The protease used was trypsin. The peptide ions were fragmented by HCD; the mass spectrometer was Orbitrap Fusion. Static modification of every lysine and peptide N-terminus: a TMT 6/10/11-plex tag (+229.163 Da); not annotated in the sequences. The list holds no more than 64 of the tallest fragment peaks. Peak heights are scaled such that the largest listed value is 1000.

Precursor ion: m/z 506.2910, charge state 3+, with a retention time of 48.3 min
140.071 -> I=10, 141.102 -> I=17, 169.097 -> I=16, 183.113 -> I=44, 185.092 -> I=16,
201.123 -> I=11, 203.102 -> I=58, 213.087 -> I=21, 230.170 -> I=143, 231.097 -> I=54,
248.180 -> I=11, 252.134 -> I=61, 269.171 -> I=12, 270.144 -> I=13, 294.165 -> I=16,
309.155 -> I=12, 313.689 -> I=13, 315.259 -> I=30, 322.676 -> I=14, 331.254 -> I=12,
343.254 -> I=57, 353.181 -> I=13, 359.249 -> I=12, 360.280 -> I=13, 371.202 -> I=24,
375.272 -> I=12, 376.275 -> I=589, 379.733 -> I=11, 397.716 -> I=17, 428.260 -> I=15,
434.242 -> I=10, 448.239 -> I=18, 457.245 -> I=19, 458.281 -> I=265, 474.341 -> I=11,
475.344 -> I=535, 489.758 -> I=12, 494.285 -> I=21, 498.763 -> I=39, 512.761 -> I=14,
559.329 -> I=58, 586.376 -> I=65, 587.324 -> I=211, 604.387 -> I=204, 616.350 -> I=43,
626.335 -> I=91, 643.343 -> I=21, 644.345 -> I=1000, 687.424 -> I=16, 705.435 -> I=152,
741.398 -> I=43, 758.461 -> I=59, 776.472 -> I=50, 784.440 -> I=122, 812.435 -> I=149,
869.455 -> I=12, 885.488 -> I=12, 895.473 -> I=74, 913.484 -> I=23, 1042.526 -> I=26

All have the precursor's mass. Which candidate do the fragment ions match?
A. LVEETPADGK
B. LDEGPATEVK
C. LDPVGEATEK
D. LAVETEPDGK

Answer: B
Matched b and y ions by option: 2 for A, 13 for B, 3 for C and 2 for D.

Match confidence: 0.99
Fragment matches:
141.102: PA-CO internal
169.097: PA internal
203.102: TE-CO internal
213.087: TE-H2O internal
230.170: cleaved tag
231.097: TE internal
252.134: PAT-H2O internal
270.144: PAT internal
315.259: a1
343.254: b1
359.249: y1-NH3
376.275: y1
379.733: y5-H2O²⁺
428.260: y6-H2O²⁺
458.281: b2
475.344: y2
559.329: a3
586.376: y3-H2O
587.324: b3
604.387: y3
616.350: a4
626.335: b4-H2O
644.345: b4
687.424: y4-H2O
705.435: y4
741.398: b5
758.461: y5-H2O
776.472: y5
784.440: a6
812.435: b6
885.488: a7
895.473: b7-H2O
913.484: b7
1042.526: b8